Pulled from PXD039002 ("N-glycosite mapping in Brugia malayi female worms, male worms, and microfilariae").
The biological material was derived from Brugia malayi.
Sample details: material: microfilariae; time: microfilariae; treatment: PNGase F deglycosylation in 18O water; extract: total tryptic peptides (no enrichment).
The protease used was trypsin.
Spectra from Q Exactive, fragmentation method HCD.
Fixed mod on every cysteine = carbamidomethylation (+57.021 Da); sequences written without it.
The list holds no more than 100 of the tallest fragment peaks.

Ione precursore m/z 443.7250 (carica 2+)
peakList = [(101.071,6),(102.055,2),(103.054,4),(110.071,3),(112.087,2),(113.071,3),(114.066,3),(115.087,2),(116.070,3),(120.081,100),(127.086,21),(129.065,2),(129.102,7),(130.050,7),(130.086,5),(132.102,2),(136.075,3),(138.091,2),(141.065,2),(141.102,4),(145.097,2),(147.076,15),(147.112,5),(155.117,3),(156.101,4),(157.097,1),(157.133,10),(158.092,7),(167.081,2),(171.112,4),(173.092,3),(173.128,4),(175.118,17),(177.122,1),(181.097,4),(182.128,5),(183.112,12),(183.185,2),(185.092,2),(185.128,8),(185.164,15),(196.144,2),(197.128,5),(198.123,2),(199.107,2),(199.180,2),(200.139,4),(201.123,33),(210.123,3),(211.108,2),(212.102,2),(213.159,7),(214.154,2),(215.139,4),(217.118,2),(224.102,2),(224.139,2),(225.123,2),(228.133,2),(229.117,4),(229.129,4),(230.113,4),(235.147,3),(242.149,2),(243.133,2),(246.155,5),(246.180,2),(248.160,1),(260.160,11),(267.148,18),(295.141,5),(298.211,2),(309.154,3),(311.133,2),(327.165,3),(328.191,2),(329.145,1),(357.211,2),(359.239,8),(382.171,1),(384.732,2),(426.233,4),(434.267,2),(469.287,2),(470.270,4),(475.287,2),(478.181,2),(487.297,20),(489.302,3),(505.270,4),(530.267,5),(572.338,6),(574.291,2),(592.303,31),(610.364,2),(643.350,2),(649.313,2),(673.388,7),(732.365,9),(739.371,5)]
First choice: FFSGTTAR, highly likely, 95%
PTMs: none
Chemical formula: C40H59N11O12
Calculated monoisotopic mass: 885.4345 Da
Precursor error: +1.1 ppm
Intensity explained: 34%
Backbone bonds with an ion: 5 of 7
Species: Brugia malayi
Residues the ladder does not order: G4-T6
Peaks accounted for: Imm-R-NH3 at 112.087 | Imm-F at 120.081 | y1-NH3+ at 158.092 | y1+ at 175.118 | y2-NH3+ at 229.129 | y2+ at 246.155 | a2+ at 267.148 | b2+ at 295.141 | b3+ at 382.171 | y5+ at 505.270 | y6-H2O+ at 574.291 | y6+ at 592.303 | y7+ at 739.371